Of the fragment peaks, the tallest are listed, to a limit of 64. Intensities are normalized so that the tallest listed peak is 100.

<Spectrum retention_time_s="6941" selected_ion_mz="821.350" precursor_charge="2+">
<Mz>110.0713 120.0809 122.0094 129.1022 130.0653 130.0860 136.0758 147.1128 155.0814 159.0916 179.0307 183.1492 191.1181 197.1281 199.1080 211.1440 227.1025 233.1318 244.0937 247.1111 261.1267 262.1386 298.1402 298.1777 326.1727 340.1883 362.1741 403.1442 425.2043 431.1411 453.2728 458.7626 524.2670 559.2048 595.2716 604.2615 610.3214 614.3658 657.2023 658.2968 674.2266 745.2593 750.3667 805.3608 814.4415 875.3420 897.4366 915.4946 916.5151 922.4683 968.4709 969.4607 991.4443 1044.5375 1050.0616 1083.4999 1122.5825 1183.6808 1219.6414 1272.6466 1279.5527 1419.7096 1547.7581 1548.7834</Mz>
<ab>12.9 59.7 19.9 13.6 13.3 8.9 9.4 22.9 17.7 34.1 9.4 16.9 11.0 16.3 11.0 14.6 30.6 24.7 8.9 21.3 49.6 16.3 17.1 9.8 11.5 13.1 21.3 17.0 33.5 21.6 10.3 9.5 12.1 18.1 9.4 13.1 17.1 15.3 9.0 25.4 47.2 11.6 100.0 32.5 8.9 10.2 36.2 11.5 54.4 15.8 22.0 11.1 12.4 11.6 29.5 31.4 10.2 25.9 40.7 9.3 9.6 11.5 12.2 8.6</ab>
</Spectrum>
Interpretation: (pyro)-QLGC(mmts)QDAFPEVYDK, probability 99%
Chemical formula: C72H104N16O24S2 | Bonds covered: 9 of 13 | Protein match: Delta(24)-sterol reductase (Dhcr24, Q5BQE6) | Location: 496-509 | Protein's organism: Rattus norvegicus | Precursor neutral mass: 1640.685 Da | Order taken from the database: Q1-C4, P9-E10
Interpreted peaks: {"y1": 147.1128, "y2": 262.1386, "y3": 425.2043, "y4": 524.2670, "y6": 750.3667, "y7": 897.4366, "y8": 968.4709, "y9": 1083.4999, "b4": 431.1411, "b5": 559.2048, "b6": 674.2266, "b7": 745.2593, "y1-H2O": 129.1022, "y1-NH3": 130.0860, "b6-NH3": 657.2023, "a2": 197.1281, "a4": 403.1442, "int(PEV)": 326.1727, "int(PEVYD)": 604.2615, "imm. F": 120.0809, "imm. Y": 136.0758}

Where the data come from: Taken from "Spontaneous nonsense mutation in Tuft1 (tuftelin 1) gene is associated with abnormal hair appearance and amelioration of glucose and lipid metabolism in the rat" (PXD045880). The sample comes from Rattus norvegicus. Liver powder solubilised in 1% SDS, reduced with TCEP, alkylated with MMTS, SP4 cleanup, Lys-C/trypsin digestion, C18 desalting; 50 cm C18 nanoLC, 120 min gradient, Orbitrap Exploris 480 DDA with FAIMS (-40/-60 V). Sample details: strain: BXH6 recombinant inbred; material: liver; genotype: wild type. Cleaved with trypsin. Spectra were acquired by HCD fragmentation; the instrument was Orbitrap Exploris 480.